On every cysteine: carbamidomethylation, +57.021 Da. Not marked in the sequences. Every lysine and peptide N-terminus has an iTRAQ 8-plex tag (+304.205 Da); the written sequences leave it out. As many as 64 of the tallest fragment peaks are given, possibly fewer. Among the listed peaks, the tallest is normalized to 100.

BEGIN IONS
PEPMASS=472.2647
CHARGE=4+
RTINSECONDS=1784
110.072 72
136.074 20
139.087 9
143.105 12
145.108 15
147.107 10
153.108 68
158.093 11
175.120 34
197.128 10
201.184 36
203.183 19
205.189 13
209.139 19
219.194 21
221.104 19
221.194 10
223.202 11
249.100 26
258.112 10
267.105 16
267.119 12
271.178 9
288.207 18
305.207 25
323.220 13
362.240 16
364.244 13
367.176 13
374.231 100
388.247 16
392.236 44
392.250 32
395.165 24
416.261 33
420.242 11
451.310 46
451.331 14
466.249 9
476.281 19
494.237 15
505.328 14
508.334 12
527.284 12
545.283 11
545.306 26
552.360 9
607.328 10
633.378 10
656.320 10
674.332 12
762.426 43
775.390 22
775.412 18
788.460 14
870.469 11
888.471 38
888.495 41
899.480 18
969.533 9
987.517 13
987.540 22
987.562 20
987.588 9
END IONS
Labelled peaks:
110.07: imm. H
158.09: y1-NH3
175.12: y1
271.18: y2-NH3
288.21: y2
364.24: a1
392.25: b1
395.17: internal GAEH
416.26: y3
505.33: b2
527.28: y4-H2O
545.31: y4
633.38: b4
762.43: b5
775.39: y6
870.47: y7-H2O
888.47: y7
899.48: b6
969.53: y8-H2O
987.54: y8
Leading candidate: SLGAEHVLTEEQLR
Confidence: confident
Modified residues: only the fixed ones
Theoretical neutral mass: 1885.0212 Da
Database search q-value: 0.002
Order not shown by the fragments: G3-A4, T9-E10

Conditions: Sample organism: Felis catus. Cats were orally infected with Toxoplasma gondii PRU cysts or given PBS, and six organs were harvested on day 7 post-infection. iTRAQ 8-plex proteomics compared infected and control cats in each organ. Conditions of this sample: time: 7 days post-infection. Digestion protease: trypsin. Acquired on TripleTOF 5600.